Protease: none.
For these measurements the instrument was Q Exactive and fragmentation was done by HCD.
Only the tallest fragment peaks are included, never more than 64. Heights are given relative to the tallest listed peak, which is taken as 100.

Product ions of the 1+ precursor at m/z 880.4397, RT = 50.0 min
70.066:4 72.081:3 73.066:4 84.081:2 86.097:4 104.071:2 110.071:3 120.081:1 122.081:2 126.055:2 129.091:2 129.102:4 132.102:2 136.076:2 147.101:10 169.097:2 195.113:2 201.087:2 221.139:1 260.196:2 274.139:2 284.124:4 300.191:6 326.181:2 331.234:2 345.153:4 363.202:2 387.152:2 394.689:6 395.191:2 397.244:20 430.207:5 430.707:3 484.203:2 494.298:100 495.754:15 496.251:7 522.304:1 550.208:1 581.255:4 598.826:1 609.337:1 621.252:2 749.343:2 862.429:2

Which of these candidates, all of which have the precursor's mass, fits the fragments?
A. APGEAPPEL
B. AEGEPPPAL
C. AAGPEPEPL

Answer: B, AEGEPPPAL. Matched b and y ions per candidate: 3 for A, 9 for B and 2 for C.

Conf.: secure, 99%
Fragment ions:
494.298: y5
397.244: y4
300.191: y3
581.255: b6
70.066: Imm-P
284.124: internal GEP
86.097: Imm-L/I
484.203: b5
195.113: internal PP
201.087: b2
363.202: internal PPPA
169.097: internal PA
862.429: prec-H2O
387.152: b4
749.343: b8
132.102: y1